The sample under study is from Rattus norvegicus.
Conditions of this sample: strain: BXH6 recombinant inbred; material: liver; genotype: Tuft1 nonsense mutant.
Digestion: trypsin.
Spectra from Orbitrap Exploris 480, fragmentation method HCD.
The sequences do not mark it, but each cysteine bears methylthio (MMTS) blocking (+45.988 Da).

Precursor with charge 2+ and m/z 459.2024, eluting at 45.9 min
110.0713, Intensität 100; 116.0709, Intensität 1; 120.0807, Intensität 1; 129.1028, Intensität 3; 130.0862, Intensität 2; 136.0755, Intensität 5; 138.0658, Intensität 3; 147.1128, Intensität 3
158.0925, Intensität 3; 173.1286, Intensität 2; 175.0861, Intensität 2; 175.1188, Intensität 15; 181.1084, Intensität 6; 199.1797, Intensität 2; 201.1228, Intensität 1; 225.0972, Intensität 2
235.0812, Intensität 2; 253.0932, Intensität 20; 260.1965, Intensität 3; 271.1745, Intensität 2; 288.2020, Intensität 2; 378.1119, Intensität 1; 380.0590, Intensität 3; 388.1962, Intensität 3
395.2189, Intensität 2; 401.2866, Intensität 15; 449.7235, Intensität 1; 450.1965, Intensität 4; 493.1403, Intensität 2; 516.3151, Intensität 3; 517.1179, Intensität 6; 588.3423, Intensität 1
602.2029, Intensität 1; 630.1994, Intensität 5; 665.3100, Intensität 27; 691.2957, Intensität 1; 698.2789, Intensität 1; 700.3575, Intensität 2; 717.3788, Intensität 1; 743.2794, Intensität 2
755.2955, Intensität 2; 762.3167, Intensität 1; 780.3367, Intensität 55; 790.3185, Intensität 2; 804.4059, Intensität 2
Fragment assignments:
  110.0713 imm H
  158.0925 y1-NH3+
  175.1188 y1+
  225.0972 a2+
  235.0812 b2-H2O+
  253.0932 b2+
  271.1745 y2-NH3+
  288.2020 y2+
  378.1119 int(CDL)
  380.0590 int(DCD)
  401.2866 y3+
  450.1965 parent-H2O++
  493.1403 int(DCDL)
  516.3151 y4+
  517.1179 b4+
  602.2029 a5+
  630.1994 b5+
  665.3100 y5+
  743.2794 b6+
  780.3367 y6+
Suggested sequence: HDCDLLR (0.99)
Modifications: only the fixed ones; Precursor mass error: +0.8 ppm; Share of listed intensity explained: 83%; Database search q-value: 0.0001; Neutral mass: 916.390 Da; Residues whose order the peaks leave open: none